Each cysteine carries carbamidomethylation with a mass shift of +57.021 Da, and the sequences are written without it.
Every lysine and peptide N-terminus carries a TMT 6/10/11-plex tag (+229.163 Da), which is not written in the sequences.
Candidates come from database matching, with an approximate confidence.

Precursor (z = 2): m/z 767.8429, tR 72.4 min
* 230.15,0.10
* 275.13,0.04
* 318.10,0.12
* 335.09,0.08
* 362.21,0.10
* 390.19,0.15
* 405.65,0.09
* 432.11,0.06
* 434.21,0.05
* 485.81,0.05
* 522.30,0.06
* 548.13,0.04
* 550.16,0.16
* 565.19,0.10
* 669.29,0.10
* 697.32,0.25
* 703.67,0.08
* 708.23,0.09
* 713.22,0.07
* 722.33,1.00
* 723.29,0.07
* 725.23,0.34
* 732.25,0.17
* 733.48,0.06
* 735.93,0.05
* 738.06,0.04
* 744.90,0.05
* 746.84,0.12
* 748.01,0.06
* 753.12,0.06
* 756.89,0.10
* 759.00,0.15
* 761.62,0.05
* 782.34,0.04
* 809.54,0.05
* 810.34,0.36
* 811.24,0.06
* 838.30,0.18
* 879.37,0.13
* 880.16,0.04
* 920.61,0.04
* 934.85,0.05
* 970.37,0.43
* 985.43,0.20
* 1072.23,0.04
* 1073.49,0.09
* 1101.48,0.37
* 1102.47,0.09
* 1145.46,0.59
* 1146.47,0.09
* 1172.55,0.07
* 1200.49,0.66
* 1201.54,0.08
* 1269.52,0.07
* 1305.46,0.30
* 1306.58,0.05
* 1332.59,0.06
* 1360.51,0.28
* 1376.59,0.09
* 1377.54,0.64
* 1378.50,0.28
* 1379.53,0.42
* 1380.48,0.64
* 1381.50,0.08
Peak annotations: {"1200.49": "b7", "1145.46": "y8", "970.37": "b5", "1101.48": "b6", "810.34": "b4", "725.23": "y5", "1360.51": "b8", "697.32": "b3", "985.43": "y7", "838.30": "y6", "550.16": "b2", "390.19": "b1", "759.00": "precursor-H2O^2", "318.10": "y2-NH3", "565.19": "y4", "669.29": "a3", "362.21": "a1", "1102.47": "b6 isotope", "1146.47": "y8 isotope", "708.23": "y5-NH3", "1201.54": "b7 isotope", "335.09": "y2", "1172.55": "a7", "1332.59": "a8", "522.30": "a2", "811.24": "b4 isotope", "434.21": "y3", "782.34": "a4", "548.13": "y4-NH3"}
Best hit: CCFLCMVCR
ID confidence: 0.99
Other candidates: nothing close
Elemental formula: C59[13C]4H104N17[15N]O16S5 | Calculated monoisotopic mass: 1533.6586 Da | Mass error: +8.2 ppm | Matched intensity: 50% | Order not fixed by the main ion series: none

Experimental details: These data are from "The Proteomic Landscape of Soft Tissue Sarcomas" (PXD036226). This one is from Homo sapiens. Sample details: material: formalin-fixed paraffin-embedded tumour tissue; clinical group: soft tissue sarcoma; mixed: 10 sarcoma patient samples plus pooled reference; fraction: high-pH fraction 04. The peptides come from proteins digested with trypsin. How were the spectra acquired? On Orbitrap Fusion Lumos, using CID. Fragment masses are of low resolution, good to about 0.5 m/z.